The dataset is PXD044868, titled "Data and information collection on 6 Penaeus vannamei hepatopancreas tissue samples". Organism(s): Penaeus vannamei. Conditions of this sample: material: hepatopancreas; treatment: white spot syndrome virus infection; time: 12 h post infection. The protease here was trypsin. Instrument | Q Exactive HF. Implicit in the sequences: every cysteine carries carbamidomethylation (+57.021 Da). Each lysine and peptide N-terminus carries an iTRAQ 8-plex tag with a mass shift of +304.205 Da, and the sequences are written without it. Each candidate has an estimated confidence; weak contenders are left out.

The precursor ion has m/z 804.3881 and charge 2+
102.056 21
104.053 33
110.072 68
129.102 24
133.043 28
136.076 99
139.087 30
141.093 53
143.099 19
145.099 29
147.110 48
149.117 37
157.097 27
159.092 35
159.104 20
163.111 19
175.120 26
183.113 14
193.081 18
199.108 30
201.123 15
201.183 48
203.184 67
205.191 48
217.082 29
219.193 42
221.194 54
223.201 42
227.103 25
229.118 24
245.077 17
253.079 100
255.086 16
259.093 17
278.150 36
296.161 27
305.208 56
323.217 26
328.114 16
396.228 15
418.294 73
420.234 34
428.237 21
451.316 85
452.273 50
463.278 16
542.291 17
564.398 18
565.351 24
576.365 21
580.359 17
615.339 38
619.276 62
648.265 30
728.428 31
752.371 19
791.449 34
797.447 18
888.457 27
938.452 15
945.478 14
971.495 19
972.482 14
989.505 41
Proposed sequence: FYLCTPPTMSS - very strong, 99%
Elemental formula: C65[13C]7H110N15[15N]O21S2
Monoisotopic mass: 1606.7678 Da
Precursor mass error: -3.8 ppm
Bond coverage: 6 of 10
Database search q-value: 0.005
Precursor neutral mass: 1606.762 Da
Order taken from the database: P6-M9
Interpreted peaks: Imm-M 104.053, Imm-C(cam) 133.043, Imm-Y 136.076, y(2) 193.081, b(1) 452.273, b(2) 615.339, y(6) 619.276, b(3) 728.428, b(4) 888.457, b(5)-18 971.495, b(5) 989.505